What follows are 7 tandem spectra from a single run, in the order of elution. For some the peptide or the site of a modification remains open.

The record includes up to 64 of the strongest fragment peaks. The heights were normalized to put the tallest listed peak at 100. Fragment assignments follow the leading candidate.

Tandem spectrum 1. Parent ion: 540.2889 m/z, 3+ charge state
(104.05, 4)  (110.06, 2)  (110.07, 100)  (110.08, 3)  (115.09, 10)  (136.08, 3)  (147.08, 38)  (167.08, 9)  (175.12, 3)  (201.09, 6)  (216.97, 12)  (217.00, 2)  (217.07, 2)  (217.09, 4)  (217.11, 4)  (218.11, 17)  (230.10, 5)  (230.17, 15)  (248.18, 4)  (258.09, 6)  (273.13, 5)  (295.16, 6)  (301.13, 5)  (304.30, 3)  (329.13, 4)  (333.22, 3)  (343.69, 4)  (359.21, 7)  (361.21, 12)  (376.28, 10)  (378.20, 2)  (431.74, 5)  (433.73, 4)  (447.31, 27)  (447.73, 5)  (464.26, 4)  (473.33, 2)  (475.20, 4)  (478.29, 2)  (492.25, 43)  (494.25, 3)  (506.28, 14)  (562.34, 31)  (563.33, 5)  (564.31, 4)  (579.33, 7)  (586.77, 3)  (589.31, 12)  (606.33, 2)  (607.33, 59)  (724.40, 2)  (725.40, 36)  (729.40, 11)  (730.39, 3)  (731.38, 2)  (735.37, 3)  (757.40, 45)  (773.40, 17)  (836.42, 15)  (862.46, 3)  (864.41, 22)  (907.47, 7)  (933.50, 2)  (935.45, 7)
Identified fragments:
y1 376.28
y2 447.31
y3 562.34
y4 725.40
y5 862.46
y5^2 431.74
y6 933.50
y8^2 564.31
b1 361.21
b2 492.25
b5 757.40
b6^2 447.73
b8^2 586.77
a1 333.22
a2 464.26
a5 729.40
internal HY-CO 273.13
internal HY 301.13
imm(M) 104.05
imm(H) 110.07
imm(Y) 136.08
whole tag 230.17
ID: [TMT6plex]-MMPPAHYDAK[TMT6plex]
P(correct): 0.99
Next best: -
Molecular formula: C67[13C]8H117N15[15N]2O18S2
Explained intensity: 52%
Measured neutral mass: 1617.845 Da
Termini: one end was not made by the enzyme

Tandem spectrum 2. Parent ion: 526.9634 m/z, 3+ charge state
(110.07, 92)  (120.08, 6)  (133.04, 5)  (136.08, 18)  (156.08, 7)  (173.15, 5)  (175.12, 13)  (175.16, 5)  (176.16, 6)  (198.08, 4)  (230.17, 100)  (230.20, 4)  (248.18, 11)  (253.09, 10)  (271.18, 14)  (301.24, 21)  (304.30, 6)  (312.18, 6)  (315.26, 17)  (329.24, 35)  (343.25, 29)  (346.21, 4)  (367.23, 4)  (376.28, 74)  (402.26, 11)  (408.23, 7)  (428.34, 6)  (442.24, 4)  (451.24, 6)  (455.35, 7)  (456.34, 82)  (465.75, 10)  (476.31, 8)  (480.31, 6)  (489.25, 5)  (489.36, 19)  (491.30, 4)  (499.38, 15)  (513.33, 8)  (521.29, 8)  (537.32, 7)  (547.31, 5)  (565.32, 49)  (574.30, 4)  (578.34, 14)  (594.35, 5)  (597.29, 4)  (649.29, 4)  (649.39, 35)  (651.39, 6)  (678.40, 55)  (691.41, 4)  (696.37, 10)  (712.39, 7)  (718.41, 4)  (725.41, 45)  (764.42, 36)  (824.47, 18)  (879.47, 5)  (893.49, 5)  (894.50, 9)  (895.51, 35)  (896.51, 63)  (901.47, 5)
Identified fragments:
y1 376.28
y2 489.36
y3 649.39
y4 764.42
y5 901.47
y5^2 451.24
b2 402.26
b3 565.32
b4 678.40
b5^2 408.23
b6^2 465.75
b3-H2O 547.31
a3 537.32
precursor-NH3^3 521.29
imm(H) 110.07
imm(C(cam)) 133.04
imm(Y) 136.08
whole tag 230.17
ID: [TMT6plex]-ATYIHN[Deamidated]C[Carbamidomethyl]LK[TMT6plex]
P(correct): 0.99
Next best: -
Molecular formula: C65[13C]8H117N15[15N]2O19S
Explained intensity: 48%
Measured neutral mass: 1577.868 Da

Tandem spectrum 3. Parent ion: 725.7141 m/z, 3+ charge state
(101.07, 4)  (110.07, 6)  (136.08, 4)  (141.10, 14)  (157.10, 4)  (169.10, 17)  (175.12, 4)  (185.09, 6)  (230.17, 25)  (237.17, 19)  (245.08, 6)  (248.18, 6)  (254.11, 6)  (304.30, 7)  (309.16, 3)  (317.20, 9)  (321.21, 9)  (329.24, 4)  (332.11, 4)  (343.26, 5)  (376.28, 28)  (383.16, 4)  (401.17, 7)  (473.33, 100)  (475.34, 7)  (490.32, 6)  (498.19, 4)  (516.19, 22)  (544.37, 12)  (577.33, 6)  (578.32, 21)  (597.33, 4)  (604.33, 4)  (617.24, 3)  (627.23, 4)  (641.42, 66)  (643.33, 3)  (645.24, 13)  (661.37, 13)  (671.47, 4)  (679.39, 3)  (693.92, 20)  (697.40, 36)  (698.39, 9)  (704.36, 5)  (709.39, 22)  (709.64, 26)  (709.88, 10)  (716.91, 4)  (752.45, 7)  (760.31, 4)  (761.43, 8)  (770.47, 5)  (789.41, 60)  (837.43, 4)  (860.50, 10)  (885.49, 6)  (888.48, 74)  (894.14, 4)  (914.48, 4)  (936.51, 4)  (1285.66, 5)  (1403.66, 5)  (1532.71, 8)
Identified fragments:
y1 376.28
y2 473.33
y2^2 237.17
y3 544.37
y4 641.42
y4^2 321.21
y5 770.47
y6 885.49
y10^2 643.33
b1 343.26
b3 604.33
b5 789.41
b6 888.48
b11 1403.66
b12 1532.71
y5-H2O 752.45
internal PA-CO 141.10
internal PS-CO 157.10
internal PA 169.10
internal PS 185.09
internal ED 245.08
internal SED 332.11
internal PSSE 401.17
internal PSSED 516.19
internal PSSEDE 645.24
imm(Q) 101.07
whole tag 230.17
ID: [TMT6plex]-IC[Carbamidomethyl]TGQVPSSEDEPAPK[TMT6plex] with an M+2 precursor
P(correct): 0.99
Next best: -
Molecular formula: C87[13C]8H155N21[15N]2O32S
Explained intensity: 63%
Measured neutral mass: 2174.120 Da (M+2 peak)

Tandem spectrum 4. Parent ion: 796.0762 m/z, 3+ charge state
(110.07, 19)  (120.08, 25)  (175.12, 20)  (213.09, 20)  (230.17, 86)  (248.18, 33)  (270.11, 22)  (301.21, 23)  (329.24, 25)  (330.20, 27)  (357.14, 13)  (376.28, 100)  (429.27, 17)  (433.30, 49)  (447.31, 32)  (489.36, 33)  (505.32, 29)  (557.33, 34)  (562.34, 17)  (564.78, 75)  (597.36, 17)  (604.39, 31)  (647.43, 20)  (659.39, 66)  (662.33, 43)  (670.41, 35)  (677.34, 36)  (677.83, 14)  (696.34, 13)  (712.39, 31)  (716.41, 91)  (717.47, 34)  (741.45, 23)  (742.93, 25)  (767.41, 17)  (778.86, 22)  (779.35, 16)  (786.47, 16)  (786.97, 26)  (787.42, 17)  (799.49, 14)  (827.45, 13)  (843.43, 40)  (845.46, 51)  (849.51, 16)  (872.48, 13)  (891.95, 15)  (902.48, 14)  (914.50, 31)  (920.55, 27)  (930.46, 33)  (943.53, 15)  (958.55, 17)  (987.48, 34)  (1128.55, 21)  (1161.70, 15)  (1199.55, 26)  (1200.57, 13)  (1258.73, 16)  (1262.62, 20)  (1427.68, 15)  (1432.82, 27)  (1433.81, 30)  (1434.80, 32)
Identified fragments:
y1 376.28
y2 433.30
y3 562.34
y4 659.39
y4^2 330.20
y5 716.41
y6 845.46
y7 958.55
b4 597.36
b5 712.39
b6 843.43
b7 930.46
b8 987.48
b10 1199.55
b12 1427.68
y6-H2O 827.45
internal GPD 270.11
internal SGPD 357.14
whole tag 230.17
ID: [TMT6plex]-GPNVDMSGPDVEIEGPEGK[TMT6plex] with an M+1 precursor
P(correct): 0.99
Next best: -
Molecular formula: C96[13C]8H167N23[15N]2O36S
Explained intensity: 41%
Measured neutral mass: 2385.207 Da (M+1 peak)

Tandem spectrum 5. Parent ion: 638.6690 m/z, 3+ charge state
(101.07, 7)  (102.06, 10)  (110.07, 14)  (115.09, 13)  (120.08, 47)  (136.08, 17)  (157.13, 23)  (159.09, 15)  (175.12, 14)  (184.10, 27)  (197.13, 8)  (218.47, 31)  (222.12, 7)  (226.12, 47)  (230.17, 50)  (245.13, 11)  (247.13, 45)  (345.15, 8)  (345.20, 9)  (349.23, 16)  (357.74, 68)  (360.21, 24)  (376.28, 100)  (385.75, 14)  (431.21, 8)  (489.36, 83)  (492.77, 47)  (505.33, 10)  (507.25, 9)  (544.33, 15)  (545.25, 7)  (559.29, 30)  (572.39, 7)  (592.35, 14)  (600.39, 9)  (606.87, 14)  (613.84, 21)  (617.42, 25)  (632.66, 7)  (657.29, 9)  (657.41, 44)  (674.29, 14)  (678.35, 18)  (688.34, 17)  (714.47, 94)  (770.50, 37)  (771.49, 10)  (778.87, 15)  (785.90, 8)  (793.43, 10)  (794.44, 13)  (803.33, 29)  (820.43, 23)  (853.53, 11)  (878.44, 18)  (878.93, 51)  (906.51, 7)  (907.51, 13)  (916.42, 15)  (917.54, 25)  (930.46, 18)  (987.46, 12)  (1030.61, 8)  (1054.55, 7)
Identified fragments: nothing assigned
ID: no confident match
Measured neutral mass: 1912.985 Da

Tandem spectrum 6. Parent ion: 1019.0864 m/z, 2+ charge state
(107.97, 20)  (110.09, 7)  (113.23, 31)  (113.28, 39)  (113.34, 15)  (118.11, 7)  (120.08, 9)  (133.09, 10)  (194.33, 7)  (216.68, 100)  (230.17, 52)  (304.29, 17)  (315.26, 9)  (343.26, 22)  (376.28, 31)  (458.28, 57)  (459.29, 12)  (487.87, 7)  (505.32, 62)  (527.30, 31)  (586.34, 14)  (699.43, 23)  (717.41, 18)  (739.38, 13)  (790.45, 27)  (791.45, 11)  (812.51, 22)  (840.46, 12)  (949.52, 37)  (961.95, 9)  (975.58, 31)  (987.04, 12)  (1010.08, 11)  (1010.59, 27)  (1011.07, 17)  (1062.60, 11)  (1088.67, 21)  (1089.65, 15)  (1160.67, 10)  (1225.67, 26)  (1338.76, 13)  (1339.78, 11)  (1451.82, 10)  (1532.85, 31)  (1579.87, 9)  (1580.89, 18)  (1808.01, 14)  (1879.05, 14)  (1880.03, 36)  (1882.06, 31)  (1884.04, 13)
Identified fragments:
y1 376.28
y2 505.32
y4 739.38
y6 949.52
y7 1062.60
y8 1225.67
y9 1338.76
y10 1451.82
y11 1579.87
y11^2 790.45
b1 343.26
b2 458.28
b3 586.34
b4 699.43
b5 812.51
b6 975.58
b7 1088.67
b11 1532.85
y10-H2O^2 717.41
a1 315.26
precursor-H2O^2 1010.08
precursor-NH3^2 1010.59
whole tag 230.17
ID: [TMT6plex]-LDQLIYIPLPDEK[TMT6plex] and a sodium ion in place of a proton (+21.982 Da), position not fixed by the fragments
P(correct): 0.90
Next best: -
Measured neutral mass: 2036.158 Da

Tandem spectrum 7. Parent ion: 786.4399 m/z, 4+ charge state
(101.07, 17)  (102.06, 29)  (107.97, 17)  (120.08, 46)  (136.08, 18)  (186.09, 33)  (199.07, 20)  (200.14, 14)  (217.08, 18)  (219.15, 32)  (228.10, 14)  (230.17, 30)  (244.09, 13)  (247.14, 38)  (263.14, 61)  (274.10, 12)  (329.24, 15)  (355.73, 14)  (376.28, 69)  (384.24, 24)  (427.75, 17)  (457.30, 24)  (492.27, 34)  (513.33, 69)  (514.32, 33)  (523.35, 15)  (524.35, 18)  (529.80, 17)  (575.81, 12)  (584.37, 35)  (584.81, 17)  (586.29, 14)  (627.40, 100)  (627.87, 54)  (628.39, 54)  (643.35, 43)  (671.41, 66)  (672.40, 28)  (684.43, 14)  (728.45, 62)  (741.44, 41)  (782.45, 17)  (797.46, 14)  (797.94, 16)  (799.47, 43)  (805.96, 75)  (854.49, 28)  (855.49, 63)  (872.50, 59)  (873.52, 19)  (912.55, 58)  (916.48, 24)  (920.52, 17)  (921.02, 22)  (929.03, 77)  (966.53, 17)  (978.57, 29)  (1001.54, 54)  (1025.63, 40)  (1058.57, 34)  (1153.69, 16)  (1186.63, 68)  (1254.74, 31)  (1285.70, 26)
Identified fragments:
y1 376.28
y2 513.33
y3 584.37
y4 671.41
y5 799.47
y6 912.55
y7 1025.63
y8 1153.69
y9 1254.74
y9^2 627.87
y10^2 684.43
y11^2 741.44
y12^2 805.96
y13^2 855.49
y14^2 929.03
y15^2 978.57
b1 329.24
b2 457.30
b3 514.32
b4 627.40
b5 728.45
b7 872.50
b8 1001.54
b9 1058.57
b10 1186.63
b11 1285.70
y5-NH3 782.45
y14-NH3^2 920.52
b7-H2O 854.49
internal QG 186.09
internal SE-H2O 199.07
internal SE 217.08
internal VF-CO 219.15
internal EN 244.09
internal VF 247.14
internal GSE 274.10
imm(Q) 101.07
imm(E) 102.06
imm(F) 120.08
whole tag 230.17
y14-NH3^2 M+1 921.02
ID: [TMT6plex]-VQGLTGSEGQVFVENITQLLQSAHK[TMT6plex] with an M+1 precursor
P(correct): 0.99
Next best: -
Molecular formula: C133[13C]8H231N35[15N]2O43
Explained intensity: 76%
Measured neutral mass: 3141.730 Da (M+1 peak)

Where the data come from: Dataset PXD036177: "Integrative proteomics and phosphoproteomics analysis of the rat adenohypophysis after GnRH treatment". In terms of species, the sample is from Rattus norvegicus. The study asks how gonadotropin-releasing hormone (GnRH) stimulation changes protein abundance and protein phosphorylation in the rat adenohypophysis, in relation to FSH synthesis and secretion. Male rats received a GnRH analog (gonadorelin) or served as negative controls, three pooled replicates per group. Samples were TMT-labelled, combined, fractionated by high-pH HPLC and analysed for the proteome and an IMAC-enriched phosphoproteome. Experimental condition: material: adenohypophysis; multiplexed conditions: negative control and GnRH (gonadorelin) treated. Proteins were subjected to digestion with trypsin. The instrument was Q Exactive HF, and the fragmentation method was HCD.